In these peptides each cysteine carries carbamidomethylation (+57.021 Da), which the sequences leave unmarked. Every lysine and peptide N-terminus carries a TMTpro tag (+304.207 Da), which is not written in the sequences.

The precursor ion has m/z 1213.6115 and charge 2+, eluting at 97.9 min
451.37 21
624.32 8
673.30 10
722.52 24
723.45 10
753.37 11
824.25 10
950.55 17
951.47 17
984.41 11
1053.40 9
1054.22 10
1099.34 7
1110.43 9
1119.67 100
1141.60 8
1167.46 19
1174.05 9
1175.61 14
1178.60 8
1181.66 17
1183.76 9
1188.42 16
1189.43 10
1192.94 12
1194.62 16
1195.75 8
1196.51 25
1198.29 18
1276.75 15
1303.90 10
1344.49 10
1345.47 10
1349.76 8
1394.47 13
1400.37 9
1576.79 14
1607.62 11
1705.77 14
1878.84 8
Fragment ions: y1 at 451.37; y4 at 722.52; y6 at 950.55; b3 at 624.32; b4 at 753.37; b5 at 824.25; b6 at 984.41; b7-H3PO4 at 1053.40; y4+i at 723.45
Top hit: VGYEACS(+79.97)LPDLDSALK (98%)
Modified residues: phosphorylation on S7
Calculated mass: 2425.2097 Da
Matched intensity: 21%
Bond coverage: 7 of 15
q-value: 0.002
Source protein: Organic solute transporter subunit alpha (Slc51a, Q8R000)
Residues: 324-339
Protein's organism: Mus musculus
Neutral mass: 2425.208 Da

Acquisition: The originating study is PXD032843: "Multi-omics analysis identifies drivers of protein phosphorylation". This one is from Mus musculus. The sample was digested using trypsin. Fragmented using CID. Low-resolution MS/MS; allow 0.5 m/z on fragment masses.